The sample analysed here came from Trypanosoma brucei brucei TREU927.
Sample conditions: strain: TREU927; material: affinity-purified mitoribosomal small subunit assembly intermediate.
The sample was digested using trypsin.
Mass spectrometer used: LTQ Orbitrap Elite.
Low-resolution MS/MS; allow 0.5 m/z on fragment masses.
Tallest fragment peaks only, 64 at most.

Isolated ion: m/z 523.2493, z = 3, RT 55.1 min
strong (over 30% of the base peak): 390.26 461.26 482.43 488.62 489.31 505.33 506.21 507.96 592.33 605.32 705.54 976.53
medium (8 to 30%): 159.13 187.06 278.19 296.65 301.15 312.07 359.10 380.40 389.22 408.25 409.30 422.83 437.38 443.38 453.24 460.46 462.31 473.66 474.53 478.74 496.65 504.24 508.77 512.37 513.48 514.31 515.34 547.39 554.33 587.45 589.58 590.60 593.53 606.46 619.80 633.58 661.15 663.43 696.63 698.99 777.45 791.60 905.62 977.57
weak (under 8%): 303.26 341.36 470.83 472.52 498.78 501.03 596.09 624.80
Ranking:
* SAAEFVWNAMASQR	0.99
Precursor error: +0.7 ppm | Bonds covered: 9 of 13 | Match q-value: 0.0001 | Neutral mass: 1566.726 Da
Explained peaks: {"y4": 461.26, "y5": 592.33, "b6 or y10(2+)": 605.32, "y8(2+)": 482.43, "b9(2+)": 488.62, "y3": 390.26, "y12(2+)": 705.54, "b9": 976.53, "y6": 663.43, "b4": 359.10, "y4+i": 462.31, "y5(2+)": 296.65, "y7": 777.45, "b10(2+)": 554.33, "y7(2+)": 389.22, "b8(2+)": 453.24, "b9+i": 977.57, "b12(2+)": 633.58, "y2": 303.26}